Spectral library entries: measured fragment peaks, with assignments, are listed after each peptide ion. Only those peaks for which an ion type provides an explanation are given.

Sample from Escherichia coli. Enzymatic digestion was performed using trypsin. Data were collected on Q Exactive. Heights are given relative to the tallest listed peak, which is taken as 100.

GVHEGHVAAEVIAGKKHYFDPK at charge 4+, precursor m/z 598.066
129.102; 23 = a2
147.113; 7 = y1
195.087; 5 = internal GH
226.155; 16 = y2-H2O
244.165; 100 = y2
294.155; 6 = b3
309.143; 11 = b6^2
358.678; 15 = b7^2
394.196; 11 = b8^2
423.199; 5 = b4
429.714; 6 = b9^2
494.236; 36 = b10^2
543.771; 12 = b11^2
563.226; 5 = internal HYFD
589.283; 7 = a6
617.279; 18 = b6
652.362; 5 = y11^2
664.337; 10 = b14^2
716.033; 12 = b20^3
801.935; 5 = y14^2
858.422; 5 = b9
987.466; 9 = b10
1086.533; 8 = b11
Match confidence: confident

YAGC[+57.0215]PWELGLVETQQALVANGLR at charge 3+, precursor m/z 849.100
101.071; 21 = Imm-Q
136.076; 45 = Imm-Y
175.119; 48 = y1
207.113; 23 = a2
212.103; 13 = internal TQ-H2O
229.118; 16 = internal VE
230.114; 39 = internal TQ
235.108; 21 = b2
256.145; 17 = internal PW-CO
257.124; 13 = internal QQ
284.139; 20 = internal PW
292.129; 17 = b3
345.225; 16 = y3
413.182; 32 = internal PWE
424.165; 14 = a4
442.241; 12 = y4-NH3
452.160; 18 = b4
459.268; 29 = y4
526.267; 15 = internal PWEL
530.305; 100 = y5
629.373; 72 = y6
742.457; 73 = y7
813.494; 73 = y8
864.334; 15 = b7
941.554; 56 = y9
1034.438; 17 = b9
1069.611; 16 = y10
1147.522; 17 = b10
1170.654; 18 = y11
1246.585; 13 = b11
Match confidence: confident

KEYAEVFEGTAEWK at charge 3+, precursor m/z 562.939
120.081; 97 = Imm-F
129.102; 11 = y1-H2O
147.113; 11 = y1
159.091; 10 = Imm-W
201.087; 7 = internal AE
240.134; 8 = b2-H2O
249.123; 20 = internal FE-CO
258.144; 8 = b2
277.118; 22 = internal FE
333.192; 58 = y2
359.156; 14 = internal EGTA
364.150; 13 = internal EYA
444.225; 12 = y3-H2O
462.235; 10 = y3
463.218; 8 = internal YAEV
492.245; 14 = b4
533.272; 25 = y4
621.288; 70 = b5
634.318; 14 = y5
673.330; 11 = y6-H2O
691.341; 83 = y6
702.346; 11 = b6-H2O
720.356; 100 = b6
802.373; 30 = y7-H2O
820.384; 44 = y7
867.425; 26 = b7
949.440; 10 = y8-H2O
967.450; 25 = y8
Match confidence: confident

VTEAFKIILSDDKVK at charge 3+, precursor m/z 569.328
120.081; 13 = Imm-F
129.102; 80 = y1-H2O
173.128; 42 = a2
183.113; 17 = b2-H2O
201.087; 12 = internal EA
201.123; 35 = b2
203.102; 14 = internal TE-CO
231.097; 19 = internal TE
276.170; 14 = internal FK
302.134; 28 = internal TEA
312.156; 11 = b3-H2O
374.276; 13 = y3
489.303; 21 = y4
579.859; 12 = y10^2
604.330; 13 = y5
653.392; 12 = y11^2
658.340; 12 = b12-NH3^2
688.910; 27 = y12^2
691.362; 68 = y6
753.434; 38 = y13^2
753.933; 45 = y13^2 isotope
789.449; 28 = b7
803.957; 55 = y14^2
804.451; 100 = y7
902.535; 18 = b8
917.531; 58 = y8
1030.617; 46 = y9
Match confidence: confident